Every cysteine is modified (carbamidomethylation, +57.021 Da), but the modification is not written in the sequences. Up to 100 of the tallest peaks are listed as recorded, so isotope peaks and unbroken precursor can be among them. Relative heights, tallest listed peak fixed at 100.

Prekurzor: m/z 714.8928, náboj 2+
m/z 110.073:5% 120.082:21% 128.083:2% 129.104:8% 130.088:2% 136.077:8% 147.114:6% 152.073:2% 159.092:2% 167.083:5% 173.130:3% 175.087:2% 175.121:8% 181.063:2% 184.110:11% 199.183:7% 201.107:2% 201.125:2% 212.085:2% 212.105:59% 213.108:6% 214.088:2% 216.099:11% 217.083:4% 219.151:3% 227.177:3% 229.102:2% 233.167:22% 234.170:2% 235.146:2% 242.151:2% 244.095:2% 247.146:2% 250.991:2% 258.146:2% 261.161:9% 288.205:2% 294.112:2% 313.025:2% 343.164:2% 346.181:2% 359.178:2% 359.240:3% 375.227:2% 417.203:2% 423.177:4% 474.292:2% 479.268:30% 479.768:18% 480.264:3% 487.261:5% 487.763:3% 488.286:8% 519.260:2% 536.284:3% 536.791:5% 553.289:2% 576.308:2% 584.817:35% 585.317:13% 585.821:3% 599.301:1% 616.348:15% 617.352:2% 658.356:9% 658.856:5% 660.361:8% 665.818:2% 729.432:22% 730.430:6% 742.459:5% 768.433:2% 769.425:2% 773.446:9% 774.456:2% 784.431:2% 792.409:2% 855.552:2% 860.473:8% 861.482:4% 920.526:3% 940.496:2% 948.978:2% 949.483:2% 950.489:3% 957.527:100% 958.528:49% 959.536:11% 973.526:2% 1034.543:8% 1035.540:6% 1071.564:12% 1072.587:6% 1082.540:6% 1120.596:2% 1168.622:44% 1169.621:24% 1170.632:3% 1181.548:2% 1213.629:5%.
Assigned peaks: 175.121: y1, 288.205: y2, 359.240: y3, 488.286: y4, 616.348: y5, 729.432: y6, 860.473: y7, 957.527: y8, 479.268: y8 2+, 1071.564: y9, 536.284: y9 2+, 1168.622: y10, 584.817: y10 2+, 658.356: y11 2+, 261.161: b2, 940.496: y8-NH3, 576.308: y10-NH3 2+, 233.167: a2, 184.110: int PN-CO, 201.107: int PM-CO, 212.105: int PN, 229.102: int PM, 242.151: int LQ, 553.289: int PNPML, 120.082: Imm-F, 213.108: int PN 13C, 234.170: a2 13C, 479.768: y8 2+ 13C, 585.317: y10 2+ 13C, 585.821: y10 2+ 13C2, 617.352: y5 13C, 658.856: y11 2+ 13C, 730.430: y6 13C, 861.482: y7 13C, 958.528: y8 13C, 959.536: y8 13C2, 1169.621: y10 13C, 1170.632: y10 13C2
Top candidate: IFPNPMLQEAIR 99%
Mods: none; Molecular formula: C65H105N17O17S; Backbone bonds with an ion: 11 of 11; Protein match: Baculoviral IAP repeat-containing protein 8 (BIRC8, Q96P09); Order not fixed by the main ion series: none

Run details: The sample material stems from Homo sapiens. Fragmentation = HCD.